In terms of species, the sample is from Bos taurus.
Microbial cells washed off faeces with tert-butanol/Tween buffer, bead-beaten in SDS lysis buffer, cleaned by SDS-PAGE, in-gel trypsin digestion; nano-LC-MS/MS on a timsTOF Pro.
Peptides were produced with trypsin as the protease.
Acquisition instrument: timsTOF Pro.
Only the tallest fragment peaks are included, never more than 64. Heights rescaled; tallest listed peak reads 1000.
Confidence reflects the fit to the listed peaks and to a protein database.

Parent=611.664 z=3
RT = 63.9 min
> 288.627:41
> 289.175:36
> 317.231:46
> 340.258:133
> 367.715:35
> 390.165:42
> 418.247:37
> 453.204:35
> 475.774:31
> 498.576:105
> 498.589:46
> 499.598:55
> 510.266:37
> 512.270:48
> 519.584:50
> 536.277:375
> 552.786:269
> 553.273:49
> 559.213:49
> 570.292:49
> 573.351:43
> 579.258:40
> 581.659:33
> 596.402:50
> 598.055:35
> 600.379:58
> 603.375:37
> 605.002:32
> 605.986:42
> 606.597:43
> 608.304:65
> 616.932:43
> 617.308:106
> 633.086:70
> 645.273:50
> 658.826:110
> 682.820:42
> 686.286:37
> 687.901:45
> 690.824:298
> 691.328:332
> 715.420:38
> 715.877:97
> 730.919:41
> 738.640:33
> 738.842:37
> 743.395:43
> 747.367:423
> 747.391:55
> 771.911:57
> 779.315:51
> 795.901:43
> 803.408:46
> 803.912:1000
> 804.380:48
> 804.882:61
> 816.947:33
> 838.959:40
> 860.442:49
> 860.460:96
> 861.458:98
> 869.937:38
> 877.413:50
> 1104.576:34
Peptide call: LIILM[+15.9949]EPFEEALKDR (confidence 99%)
Formula: C83H137N19O25S | Calculated mass: 1831.9754 Da | Cleavages seen: 8 of 14 | Neutral mass: 1831.970 Da | Residues whose order the peaks leave open: P7-F8, E9-L12, K13-R15
Interpreted peaks:
418.247,y_3
860.442,y_7
1104.576,y_9
552.786,y_9 2+
617.308,y_10 2+
690.824,y_11 2+
747.367,y_12 2+
803.912,y_13 2+
536.277,y_13 3+
860.460,y_14 2+
340.258,b_3
600.379,b_5
608.304,y_10-H2O 2+
658.826,y_11-CH4SO 2+
738.842,y_12-NH3 2+
771.911,y_13-CH4SO 2+
605.986,precursor-NH3 3+
691.328,y_11 2+ iso1